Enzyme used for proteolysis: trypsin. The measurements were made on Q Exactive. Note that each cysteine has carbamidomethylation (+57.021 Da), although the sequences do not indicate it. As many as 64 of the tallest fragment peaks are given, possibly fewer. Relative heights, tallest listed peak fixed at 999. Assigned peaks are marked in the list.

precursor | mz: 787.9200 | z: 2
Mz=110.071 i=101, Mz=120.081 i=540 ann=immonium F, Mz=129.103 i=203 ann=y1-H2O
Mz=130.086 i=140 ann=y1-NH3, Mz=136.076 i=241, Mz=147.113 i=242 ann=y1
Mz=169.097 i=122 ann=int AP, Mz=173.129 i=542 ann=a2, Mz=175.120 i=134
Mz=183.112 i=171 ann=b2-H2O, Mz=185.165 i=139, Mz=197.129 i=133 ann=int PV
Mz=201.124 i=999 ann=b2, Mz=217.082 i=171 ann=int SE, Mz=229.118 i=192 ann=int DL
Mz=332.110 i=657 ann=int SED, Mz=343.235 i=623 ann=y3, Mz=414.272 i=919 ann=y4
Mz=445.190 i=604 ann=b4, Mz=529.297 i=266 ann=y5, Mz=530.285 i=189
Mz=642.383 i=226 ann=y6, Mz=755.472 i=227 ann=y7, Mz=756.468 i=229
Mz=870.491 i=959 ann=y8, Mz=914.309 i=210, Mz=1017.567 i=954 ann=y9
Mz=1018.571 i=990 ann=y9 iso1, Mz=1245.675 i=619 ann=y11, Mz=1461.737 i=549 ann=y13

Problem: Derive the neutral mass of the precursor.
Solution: The value is 1573.825 Da, the product of (m/z − 1.00728) and 2.

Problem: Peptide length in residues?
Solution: Its length is 14 residues.

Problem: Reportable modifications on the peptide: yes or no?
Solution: No, none.

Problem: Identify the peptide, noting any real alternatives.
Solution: ISEDLFDLLDAPVK (very strong, 99%)

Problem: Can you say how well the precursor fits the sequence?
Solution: The m/z calculates to 787.9192, so the error is +1.0 ppm.